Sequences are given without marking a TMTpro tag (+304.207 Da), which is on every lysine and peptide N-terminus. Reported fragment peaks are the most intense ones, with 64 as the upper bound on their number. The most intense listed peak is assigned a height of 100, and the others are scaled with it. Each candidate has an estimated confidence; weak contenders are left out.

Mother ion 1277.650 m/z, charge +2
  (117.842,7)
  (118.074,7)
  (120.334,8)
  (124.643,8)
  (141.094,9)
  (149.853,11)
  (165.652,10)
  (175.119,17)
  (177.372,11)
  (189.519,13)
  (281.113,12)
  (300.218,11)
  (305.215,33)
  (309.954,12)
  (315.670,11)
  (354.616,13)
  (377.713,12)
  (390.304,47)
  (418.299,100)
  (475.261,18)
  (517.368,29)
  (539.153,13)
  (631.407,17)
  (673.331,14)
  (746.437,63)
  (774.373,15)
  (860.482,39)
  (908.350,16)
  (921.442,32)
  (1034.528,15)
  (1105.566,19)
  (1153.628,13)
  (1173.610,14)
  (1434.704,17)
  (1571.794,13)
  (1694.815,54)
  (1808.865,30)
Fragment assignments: 175.119 y1 | 475.261 y5 | 673.331 y7 | 774.373 y8 | 921.442 y9 | 1034.528 y10 | 1105.566 y11 | 1434.704 y15 | 1694.815 y17 | 1808.865 y18 | 418.299 b1 | 517.368 b2 | 631.407 b3 | 746.437 b4 | 860.482 b5 | 390.304 a1 | 305.215 whole tag
Ranking:
1) IVNDNPYGNGTAIFTTN[-17.0265]GATAR, 0.70
Measured neutral mass: 2553.285 Da

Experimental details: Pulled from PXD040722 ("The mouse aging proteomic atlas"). Species: Mus musculus. Recorded for this sample: strain: C57BL/6J; genotype: wild type; mixed in run: ages 6, 15, 24 and 30 months. Proteins were subjected to digestion with trypsin. The mass spectrometer used for acquisition was Orbitrap Fusion Lumos.